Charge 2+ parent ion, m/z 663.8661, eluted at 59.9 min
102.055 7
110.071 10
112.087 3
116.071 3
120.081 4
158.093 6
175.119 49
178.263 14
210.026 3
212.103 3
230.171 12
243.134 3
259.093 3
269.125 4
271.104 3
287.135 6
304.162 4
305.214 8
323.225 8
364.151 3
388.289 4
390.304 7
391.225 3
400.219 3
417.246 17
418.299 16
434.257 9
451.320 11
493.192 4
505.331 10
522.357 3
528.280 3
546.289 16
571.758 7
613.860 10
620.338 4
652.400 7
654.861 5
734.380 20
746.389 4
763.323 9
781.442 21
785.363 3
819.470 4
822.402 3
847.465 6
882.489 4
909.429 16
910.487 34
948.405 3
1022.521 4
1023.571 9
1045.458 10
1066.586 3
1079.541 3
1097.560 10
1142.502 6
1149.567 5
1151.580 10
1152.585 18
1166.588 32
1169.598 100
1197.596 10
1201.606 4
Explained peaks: 175.12 y1 | 304.16 y2 | 417.25 y3 | 546.29 y4 | 822.40 y6 | 909.43 y7 | 418.30 b1 | 505.33 b2 | 652.40 b3 | 781.44 b4 | 910.49 b5 | 1023.57 b6 | 158.09 y1-NH3 | 287.14 y2-NH3 | 400.22 y3-NH3 | 528.28 y4-H2O | 390.30 a1 | 882.49 a5 | 654.86 prec-H2O^2 | 364.15 int. SFE | 493.19 int. SFEE | 102.06 immonium E | 112.09 immonium R-NH3 | 120.08 immonium F | 305.21 tag ion
Suggested sequence: [TMTpro]-LSFEEIER (99%)
Elemental formula: C53[13C]7H96N12[15N]2O19 | Bonds covered: 7 of 7 | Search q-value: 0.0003 | Source protein: Nexilin (Nexn, Q7TPW1) | Protein's organism: Mus musculus | Neutral mass: 1325.718 Da | Order not shown by the fragments: none

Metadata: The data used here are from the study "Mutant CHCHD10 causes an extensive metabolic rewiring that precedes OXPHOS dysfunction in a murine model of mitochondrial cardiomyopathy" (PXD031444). Sample organism: Mus musculus. The sample: material: heart. Proteolytic enzyme: trypsin. MS/MS on Orbitrap Fusion Lumos, fragmentation by HCD.